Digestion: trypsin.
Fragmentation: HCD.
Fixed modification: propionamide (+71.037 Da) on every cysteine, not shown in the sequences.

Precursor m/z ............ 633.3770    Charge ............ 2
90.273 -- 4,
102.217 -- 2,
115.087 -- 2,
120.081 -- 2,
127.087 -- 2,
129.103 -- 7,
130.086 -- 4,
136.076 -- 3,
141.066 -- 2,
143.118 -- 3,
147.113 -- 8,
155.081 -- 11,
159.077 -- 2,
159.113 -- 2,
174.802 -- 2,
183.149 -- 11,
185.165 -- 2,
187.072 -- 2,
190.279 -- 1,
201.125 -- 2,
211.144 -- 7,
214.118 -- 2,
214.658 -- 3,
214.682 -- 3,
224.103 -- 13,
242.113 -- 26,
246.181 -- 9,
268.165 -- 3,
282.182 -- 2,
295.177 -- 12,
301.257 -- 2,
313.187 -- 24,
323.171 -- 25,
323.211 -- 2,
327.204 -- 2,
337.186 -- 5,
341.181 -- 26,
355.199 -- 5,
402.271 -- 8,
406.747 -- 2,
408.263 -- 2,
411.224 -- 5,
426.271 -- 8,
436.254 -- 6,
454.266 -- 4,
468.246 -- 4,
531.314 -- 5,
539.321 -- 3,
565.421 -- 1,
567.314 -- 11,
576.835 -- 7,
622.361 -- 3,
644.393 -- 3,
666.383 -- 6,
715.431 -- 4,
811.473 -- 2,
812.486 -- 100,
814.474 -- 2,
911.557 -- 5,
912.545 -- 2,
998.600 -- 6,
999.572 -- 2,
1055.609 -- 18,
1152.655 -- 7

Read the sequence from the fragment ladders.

The precursor ion (m/z 633.3770, charge 2+) has a neutral mass of 1264.739 Da.

From a start of water plus a proton (19.018), the y ions read from the C-terminal end:
y1 147.113: +128.095 = K
y2 246.181: +99.068 = V
y? 402.271: +156.090 = a gap consistent with R, or G + V
y? 531.314: +129.043 = E
y? 644.393: +113.079 = L/I
y? 715.431: +71.038 = A
y? 812.486: +97.055 = P
y? 911.557: +99.071 = V
y? 1055.609: +144.052 = a gap consistent with G + S
y? 1152.655: +97.046 = P
Delta (MH+ - last y): 113.09 = L/I

b series, read from the N-terminus, starting from a proton (1.007):
b2 211.144: +210.137 = a gap consistent with L/I + P
b3 268.165: +57.021 = G
b4 355.199: +87.034 = S
b5 454.266: +99.067 = V
b7 622.361: +168.095 = a gap consistent with A + P

Partial sequence: LPGSVPALE[gap 156.090]VK. Read L as L or I.

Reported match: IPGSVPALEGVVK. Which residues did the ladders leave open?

156.090 Da is GV, whose residues add up to 156.090.
Calculated mass 1264.739 Da; observed 1264.739 Da.

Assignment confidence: 0.99
Marked peaks:
* 147.113 = y1 +K
* 246.181 = y2 +V
* 402.271 = y4 +GV
* 531.314 = y5 +E
* 644.393 = y6 +L
* 715.431 = y7 +A
* 812.486 = y8 +P
* 406.747 = y8(2+)
* 911.557 = y9 +V
* 1055.609 = y11 +GS
* 1152.655 = y12 +P
* 576.835 = y12(2+)
* 211.144 = b2 +IP
* 268.165 = b3 +G
* 355.199 = b4 +S
* 454.266 = b5 +V
* 622.361 = b7 +PA
* 129.103 = y1-H2O
* 130.086 = y1-NH3
* 337.186 = b4-H2O
* 436.254 = b5-H2O
* 183.149 = a2
* 327.204 = a4
* 426.271 = a5
* 127.087 = int. PG-CO
* 155.081 = int. PG
* 159.077 = int. EG-CO
* 187.072 = int. EG
* 224.103 = int. PGS-H2O
* 242.113 = int. PGS
* 282.182 = int. PAL
* 341.181 = int. PGSV
* 411.224 = int. PALE
* 468.246 = int. PALEG
* 567.314 = int. PALEGV